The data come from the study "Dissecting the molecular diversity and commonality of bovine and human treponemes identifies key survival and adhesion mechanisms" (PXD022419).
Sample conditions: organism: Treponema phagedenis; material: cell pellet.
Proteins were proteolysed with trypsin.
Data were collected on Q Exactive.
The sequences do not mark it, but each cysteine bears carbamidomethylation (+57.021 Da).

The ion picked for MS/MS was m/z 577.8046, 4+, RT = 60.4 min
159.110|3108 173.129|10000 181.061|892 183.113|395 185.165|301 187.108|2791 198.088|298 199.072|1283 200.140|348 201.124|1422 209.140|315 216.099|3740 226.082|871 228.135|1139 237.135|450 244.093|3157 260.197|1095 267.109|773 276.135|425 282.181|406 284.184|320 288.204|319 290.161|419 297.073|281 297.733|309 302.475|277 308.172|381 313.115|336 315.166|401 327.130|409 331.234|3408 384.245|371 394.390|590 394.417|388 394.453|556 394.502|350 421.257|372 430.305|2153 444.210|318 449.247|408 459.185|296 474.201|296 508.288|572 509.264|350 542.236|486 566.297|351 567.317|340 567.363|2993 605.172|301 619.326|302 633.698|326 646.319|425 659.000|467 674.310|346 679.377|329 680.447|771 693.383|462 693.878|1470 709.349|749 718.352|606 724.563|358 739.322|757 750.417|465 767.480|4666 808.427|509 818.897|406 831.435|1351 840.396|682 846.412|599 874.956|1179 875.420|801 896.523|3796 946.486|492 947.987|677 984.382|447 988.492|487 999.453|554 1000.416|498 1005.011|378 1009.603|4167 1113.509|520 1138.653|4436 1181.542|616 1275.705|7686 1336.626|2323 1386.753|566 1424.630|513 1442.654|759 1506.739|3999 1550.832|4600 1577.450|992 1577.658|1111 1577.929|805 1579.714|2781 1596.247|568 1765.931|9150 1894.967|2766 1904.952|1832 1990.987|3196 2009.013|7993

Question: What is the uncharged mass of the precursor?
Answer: With 1.00728 as the proton mass, (m/z − 1.00728) × 4 = 2307.189 Da.

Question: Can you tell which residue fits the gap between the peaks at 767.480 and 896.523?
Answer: The difference is 129.043, which corresponds to glutamate (E), residue mass 129.043.

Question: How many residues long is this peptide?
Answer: Residue count: 20.

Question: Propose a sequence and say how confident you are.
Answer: VSINESQFQHEIESLHVALK
P(correct): 0.99

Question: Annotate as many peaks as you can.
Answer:
m/z 159.11: a_2
m/z 173.13: int. SI-CO
m/z 183.11: int. SI-H2O
m/z 187.11: b_2
m/z 198.09: int. SQ-H2O
m/z 200.14: int. IN-CO
m/z 201.12: int. SI
m/z 209.14: int. HV-CO
m/z 216.10: int. SQ
m/z 226.08: int. NE-H2O
m/z 228.14: int. IN
m/z 237.14: int. HV
m/z 244.09: int. NE
m/z 260.20: y_2
m/z 267.11: int. HE
m/z 276.14: int. QF
m/z 282.18: b_3-H2O
m/z 284.18: y_5++
m/z 308.17: int. HVA
m/z 315.17: int. SIN
m/z 331.23: y_3
m/z 384.25: y_7++
m/z 421.26: int. LHVA
m/z 430.31: y_4
m/z 444.21: int. SINE
m/z 459.19: int. NESQ
m/z 542.24: int. FQHE
m/z 567.36: y_5
m/z 680.45: y_6
m/z 693.38: y_12-H2O++
m/z 693.88: y_12-NH3++
m/z 767.48: y_7
m/z 831.44: y_14-NH3++
m/z 874.96: y_15-NH3++
m/z 896.52: y_8
m/z 947.99: y_16++
m/z 1005.01: y_17++
m/z 1009.60: y_9
m/z 1138.65: y_10
m/z 1275.71: y_11
m/z 1386.75: y_12-NH3
m/z 1550.83: y_13
m/z 1765.93: y_15
m/z 1894.97: y_16
m/z 1990.99: y_17-H2O
m/z 2009.01: y_17

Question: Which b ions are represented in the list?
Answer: b2.

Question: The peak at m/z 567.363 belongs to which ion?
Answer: The peak at m/z 567.363 belongs to y_5, i.e. the last 5 residues (HVALK), charge 1+.